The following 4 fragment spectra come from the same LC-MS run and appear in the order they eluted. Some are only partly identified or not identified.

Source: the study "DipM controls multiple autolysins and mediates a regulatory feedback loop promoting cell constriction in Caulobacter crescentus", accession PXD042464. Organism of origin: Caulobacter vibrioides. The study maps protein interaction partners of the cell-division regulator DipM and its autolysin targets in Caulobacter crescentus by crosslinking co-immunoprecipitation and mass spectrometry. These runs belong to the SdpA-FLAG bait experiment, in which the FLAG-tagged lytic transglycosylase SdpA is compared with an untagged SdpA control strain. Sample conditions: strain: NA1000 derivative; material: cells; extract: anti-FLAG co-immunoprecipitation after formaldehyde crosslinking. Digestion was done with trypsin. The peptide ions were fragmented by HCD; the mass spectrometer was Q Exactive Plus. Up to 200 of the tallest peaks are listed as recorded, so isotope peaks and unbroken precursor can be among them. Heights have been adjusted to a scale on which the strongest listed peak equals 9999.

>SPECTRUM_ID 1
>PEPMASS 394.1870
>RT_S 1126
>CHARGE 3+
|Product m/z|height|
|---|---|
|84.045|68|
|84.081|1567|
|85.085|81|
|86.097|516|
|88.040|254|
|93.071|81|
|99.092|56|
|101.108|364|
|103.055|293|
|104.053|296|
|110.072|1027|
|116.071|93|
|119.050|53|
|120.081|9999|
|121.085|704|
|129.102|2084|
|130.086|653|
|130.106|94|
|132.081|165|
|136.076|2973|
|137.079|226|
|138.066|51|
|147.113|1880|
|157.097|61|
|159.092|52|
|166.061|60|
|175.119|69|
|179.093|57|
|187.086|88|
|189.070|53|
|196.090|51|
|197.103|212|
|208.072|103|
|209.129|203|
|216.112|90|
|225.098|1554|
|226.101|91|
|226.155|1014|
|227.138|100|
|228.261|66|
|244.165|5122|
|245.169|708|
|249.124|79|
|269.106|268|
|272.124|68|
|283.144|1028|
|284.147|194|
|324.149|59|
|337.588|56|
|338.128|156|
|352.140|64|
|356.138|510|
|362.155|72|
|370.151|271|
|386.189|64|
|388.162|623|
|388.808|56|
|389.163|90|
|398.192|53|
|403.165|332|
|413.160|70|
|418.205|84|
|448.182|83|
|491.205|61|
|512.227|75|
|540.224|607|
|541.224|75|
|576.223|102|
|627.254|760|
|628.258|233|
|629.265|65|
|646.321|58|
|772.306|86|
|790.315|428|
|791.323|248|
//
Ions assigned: 84.081 imm(K-17), 85.085 imm(K-17)+i, 88.040 imm(D), 101.108 imm(K), 104.053 imm(M), 110.072 imm(H), 120.081 imm(F), 121.085 imm(F)+i, 129.102 y1-18, 130.086 y1-17, 130.106 y1-18+i, 136.076 imm(Y), 137.079 imm(Y)+i, 147.113 y1, 157.097 internal GV, 189.070 internal MG, 197.103 internal SH-28, 225.098 internal SH, 226.101 internal SH+i, 226.155 y2-18, 227.138 y2-17, 244.165 y2, 245.169 y2+i, 269.106 internal HM, 272.124 internal GVD, 283.144 a2, 284.147 a2+i, 338.128 internal SHM-18, 356.138 internal SHM, 362.155 b6(2+), 370.151 internal YSH-18, 388.162 internal YSH, 389.163 internal YSH+i, 403.165 internal MGVD, 413.160 internal SHMG, 646.321 y6
Peptide: FYSHMGVDPK (about even)

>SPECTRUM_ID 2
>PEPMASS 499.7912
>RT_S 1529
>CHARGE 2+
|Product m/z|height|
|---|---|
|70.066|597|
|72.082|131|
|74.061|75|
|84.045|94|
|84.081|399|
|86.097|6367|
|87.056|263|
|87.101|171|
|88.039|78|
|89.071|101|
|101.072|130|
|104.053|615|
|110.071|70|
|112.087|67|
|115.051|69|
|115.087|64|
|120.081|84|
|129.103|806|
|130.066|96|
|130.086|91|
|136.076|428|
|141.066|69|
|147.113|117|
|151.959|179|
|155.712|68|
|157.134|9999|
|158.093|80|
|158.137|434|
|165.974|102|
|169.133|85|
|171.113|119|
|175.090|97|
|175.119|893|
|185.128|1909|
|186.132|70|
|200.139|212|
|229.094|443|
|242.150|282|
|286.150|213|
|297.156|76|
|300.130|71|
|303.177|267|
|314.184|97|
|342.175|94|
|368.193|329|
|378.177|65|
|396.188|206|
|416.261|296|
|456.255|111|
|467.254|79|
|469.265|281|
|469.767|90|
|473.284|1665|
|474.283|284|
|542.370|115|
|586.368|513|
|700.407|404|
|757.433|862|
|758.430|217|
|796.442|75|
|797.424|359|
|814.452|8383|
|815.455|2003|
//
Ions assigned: 84.045 imm(Q-17), 86.097 imm(L/I), 87.056 imm(N), 87.101 imm(L/I)+i, 101.072 imm(Q), 112.087 imm(R-17), 115.051 internal GG, 157.134 a2, 158.093 y1-17, 158.137 a2+i, 171.113 internal IG, 175.119 y1, 185.128 b2, 186.132 b2+i, 229.094 internal GGN, 242.150 b3, 286.150 y2-17, 303.177 y2, 342.175 internal IGGN, 396.188 b5-17, 416.261 y3, 456.255 y4-17, 473.284 y4, 474.283 y4+i, 586.368 y5, 700.407 y6, 757.433 y7, 758.430 y7+i, 797.424 y8-17, 814.452 y8, 815.455 y8+i
Peptide: AIGGNLGLQR (almost certain)

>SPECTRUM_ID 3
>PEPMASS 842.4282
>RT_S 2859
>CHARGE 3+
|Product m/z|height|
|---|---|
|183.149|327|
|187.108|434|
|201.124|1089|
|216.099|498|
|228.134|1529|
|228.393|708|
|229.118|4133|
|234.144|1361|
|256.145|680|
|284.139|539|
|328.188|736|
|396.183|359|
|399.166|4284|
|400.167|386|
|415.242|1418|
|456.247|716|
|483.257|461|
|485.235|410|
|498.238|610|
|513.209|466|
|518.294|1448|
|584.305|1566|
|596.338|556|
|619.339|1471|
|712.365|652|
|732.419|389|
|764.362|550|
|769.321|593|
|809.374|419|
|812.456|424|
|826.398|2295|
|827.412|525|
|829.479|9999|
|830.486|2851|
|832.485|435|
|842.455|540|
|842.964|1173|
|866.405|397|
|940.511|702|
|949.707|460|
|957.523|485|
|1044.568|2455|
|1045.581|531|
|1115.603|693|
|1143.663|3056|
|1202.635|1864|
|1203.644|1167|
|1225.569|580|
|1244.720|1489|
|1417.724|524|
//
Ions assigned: 187.108 internal VS, 201.124 a2, 216.099 internal SQ, 228.134 internal VQ, 229.118 b2, 234.144 y2, 256.145 internal PW-28, 284.139 internal PW, 328.188 b3, 399.166 internal PWD, 400.167 internal PWD+i, 415.242 y8(2+), 456.247 b4, 483.257 internal PLTGN, 498.238 internal PWDV, 513.209 internal NPWD, 518.294 y5, 584.305 b6, 596.338 internal PLTGNI, 619.339 y6, 712.365 b8, 732.419 y7, 809.374 b9-17, 812.456 y8-17, 826.398 b9, 829.479 y8, 830.486 y8+i, 940.511 y9-17, 957.523 y9, 1044.568 y10, 1045.581 y10+i, 1115.603 y11, 1202.635 y12, 1203.644 y12+i
Peptide: VEVQGAGANPWDVSASQPLTGNISK (almost certain)

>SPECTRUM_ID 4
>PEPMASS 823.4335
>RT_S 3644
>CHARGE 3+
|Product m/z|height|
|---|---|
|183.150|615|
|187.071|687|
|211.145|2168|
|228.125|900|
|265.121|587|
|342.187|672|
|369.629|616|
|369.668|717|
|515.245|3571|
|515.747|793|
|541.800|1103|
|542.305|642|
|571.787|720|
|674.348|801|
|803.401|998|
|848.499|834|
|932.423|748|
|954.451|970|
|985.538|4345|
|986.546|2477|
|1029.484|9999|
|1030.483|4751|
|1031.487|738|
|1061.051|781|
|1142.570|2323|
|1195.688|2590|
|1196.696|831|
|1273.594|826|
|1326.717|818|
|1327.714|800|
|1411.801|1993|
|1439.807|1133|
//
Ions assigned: 183.150 internal PI-28, 187.071 y2-18, 211.145 internal PI, 342.187 internal PIM, 515.245 y9(2+), 515.747 y9(2+)+i, 541.800 b10(2+), 542.305 b10(2+)+i, 571.787 y10(2+), 674.348 y6, 803.401 y7, 932.423 y8, 985.538 b9, 986.546 b9+i, 1029.484 y9, 1030.483 y9+i, 1031.487 y9+2i, 1061.051 y19(2+), 1142.570 y10, 1195.688 b11, 1196.696 b11+i, 1273.594 y11, 1326.717 b12, 1327.714 b12+i, 1439.807 b13
Peptide: LAYPIRDGVPIMLPEEARELEG (highly likely)